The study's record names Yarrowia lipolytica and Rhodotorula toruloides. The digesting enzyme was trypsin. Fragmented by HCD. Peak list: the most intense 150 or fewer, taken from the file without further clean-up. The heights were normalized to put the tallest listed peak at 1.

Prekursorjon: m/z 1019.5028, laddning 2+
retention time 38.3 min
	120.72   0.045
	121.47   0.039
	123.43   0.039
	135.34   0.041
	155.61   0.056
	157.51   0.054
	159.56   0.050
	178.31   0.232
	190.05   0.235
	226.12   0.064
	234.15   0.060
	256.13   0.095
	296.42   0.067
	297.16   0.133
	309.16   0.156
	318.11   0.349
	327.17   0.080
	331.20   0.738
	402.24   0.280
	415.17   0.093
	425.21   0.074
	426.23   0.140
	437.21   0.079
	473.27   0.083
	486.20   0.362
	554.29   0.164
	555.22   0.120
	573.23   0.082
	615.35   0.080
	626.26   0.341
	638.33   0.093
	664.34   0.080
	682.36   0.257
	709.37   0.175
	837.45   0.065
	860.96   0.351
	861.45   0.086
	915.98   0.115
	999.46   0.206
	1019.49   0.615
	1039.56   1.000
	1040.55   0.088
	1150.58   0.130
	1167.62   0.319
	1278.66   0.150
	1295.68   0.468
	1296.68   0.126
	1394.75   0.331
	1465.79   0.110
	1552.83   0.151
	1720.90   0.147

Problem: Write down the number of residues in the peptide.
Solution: 20 residues long.

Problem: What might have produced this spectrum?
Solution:
* (ac)-M(ox)QPASAVQQPAQQAAAAPSK (0.99)

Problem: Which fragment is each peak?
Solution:
234.15: y2
331.20: y3
402.24: y4
473.27: y5
615.35: y7
1039.56: y11
1167.62: y12
1295.68: y13
1394.75: y14
1465.79: y15
1720.90: y18
860.96: y18^2
190.05: b1
318.11: b2
415.17: b3
486.20: b4
573.23: b5
999.46: b9
1150.58: y12-NH3
1278.66: y13-NH3
915.98: y19-H2O^2
555.22: b5-H2O
626.26: b6-H2O
226.12: int. QP
256.13: int. PAS
297.16: int. QPA
327.17: int. PASA
425.21: int. QQPA
426.23: int. PASAV
554.29: int. PASAVQ
861.45: y18^2 13C
1296.68: y13 13C

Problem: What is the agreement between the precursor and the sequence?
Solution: The calculated m/z comes out at 1019.5047, for an error of -1.9 ppm.

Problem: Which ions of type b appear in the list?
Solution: b1, b2, b3, b4, b5 and b9.